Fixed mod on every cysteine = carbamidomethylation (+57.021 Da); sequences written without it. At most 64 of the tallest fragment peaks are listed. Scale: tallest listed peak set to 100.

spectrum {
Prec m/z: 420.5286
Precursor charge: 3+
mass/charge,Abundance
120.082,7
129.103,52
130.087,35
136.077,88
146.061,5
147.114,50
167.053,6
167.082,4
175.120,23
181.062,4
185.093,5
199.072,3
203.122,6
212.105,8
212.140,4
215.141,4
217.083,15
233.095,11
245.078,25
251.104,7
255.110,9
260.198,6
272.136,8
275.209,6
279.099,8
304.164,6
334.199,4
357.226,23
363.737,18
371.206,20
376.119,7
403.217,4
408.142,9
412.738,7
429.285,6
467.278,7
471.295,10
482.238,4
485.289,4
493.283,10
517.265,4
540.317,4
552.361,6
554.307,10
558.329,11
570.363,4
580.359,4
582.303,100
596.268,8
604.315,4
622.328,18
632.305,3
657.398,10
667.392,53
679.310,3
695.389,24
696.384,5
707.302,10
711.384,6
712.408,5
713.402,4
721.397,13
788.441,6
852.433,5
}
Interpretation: YDEMVEAM(+15.99)KK
Estimated confidence: 0.99
Mods: oxidation on M8
Chemical formula: C53H86N12O19S2
Error: +5.2 ppm
Share of listed intensity explained: 41%
Backbone bonds with an ion: 7 of 9
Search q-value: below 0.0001
Neutral mass: 1258.564 Da
Residues whose order the peaks leave open: Y1-D2, A7-M8
Marked peaks: 129.103 (y1-H2O) | 130.087 (y1-NH3) | 136.077 (Imm-Y) | 147.114 (y1) | 251.104 (a2) | 275.209 (y2) | 279.099 (b2) | 376.119 (internal DEM) | 408.142 (b3) | 429.285 (y4-CH4SO) | 482.238 (y8-H2O 2+) | 493.283 (y4) | 558.329 (y5-CH4SO) | 604.315 (y5-H2O) | 622.328 (y5) | 657.398 (y6-CH4SO) | 721.397 (y6) | 788.441 (y7-CH4SO) | 852.433 (y7)

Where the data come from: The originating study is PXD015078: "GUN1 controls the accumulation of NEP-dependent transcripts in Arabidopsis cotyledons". Sample origin: Arabidopsis thaliana. Protein digestion was performed with trypsin. The mass spectrometer used for acquisition was Q Exactive.